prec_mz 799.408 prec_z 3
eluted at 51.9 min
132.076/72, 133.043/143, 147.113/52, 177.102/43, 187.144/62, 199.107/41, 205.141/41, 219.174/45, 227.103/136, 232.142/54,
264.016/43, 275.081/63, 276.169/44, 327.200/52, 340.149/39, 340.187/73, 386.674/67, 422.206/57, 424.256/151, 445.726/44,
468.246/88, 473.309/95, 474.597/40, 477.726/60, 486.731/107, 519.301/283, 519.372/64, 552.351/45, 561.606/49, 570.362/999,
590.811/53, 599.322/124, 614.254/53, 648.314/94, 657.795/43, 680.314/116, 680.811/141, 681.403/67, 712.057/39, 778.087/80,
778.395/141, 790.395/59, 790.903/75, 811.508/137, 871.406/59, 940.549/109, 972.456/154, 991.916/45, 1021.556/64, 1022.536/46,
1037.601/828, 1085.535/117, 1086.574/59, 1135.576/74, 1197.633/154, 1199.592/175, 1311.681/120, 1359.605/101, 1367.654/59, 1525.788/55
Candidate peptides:
#1 KFTTM[Oxidation]M[Oxidation]VTLNC[Carbamidomethyl]PELQPPTKK (0.99)
Elemental formula: C104H174N26O32S3 | Intensity explained: 75% | Bond coverage: 12 of 19 | From protein: Gremlin-1 (Grem1, O70326) | Protein's organism: Mus musculus | Measured neutral mass: 2395.202 Da
Ion assignments:
y5+ 570.362
y9+ 1037.601
y9++ 519.301
b10+ 1199.592
b8+ 972.456
y10+ 1197.633
internal-PPTK 424.256
imm C(cam) 133.043
b11++ isotope 680.811
y7+ 811.508
internal-PE 227.103
y10++ 599.322
y11+ 1311.681
b9+ 1085.535
b11++ 680.314
y8+ 940.549
b8++ 486.731
b11+ 1359.605
y4+ 473.309
internal-PELQ 468.246
internal-PEL 340.187
y6-NH3+ 681.403
b6++ 386.674
internal-NC[Carbamidomethyl] 275.081
b8-H2O++ 477.726
b7+ 871.406
y13+ 1525.788
y10-NH3++ 590.811
y1+ 147.113
y5-H2O+ 552.351
b2+ 276.169
internal-PT 199.107

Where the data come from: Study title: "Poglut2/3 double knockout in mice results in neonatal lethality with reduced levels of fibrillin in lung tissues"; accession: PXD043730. The biological material was derived from Mus musculus. The digest was prepared with trypsin. The spectra come from Q Exactive, and fragmentation was by HCD.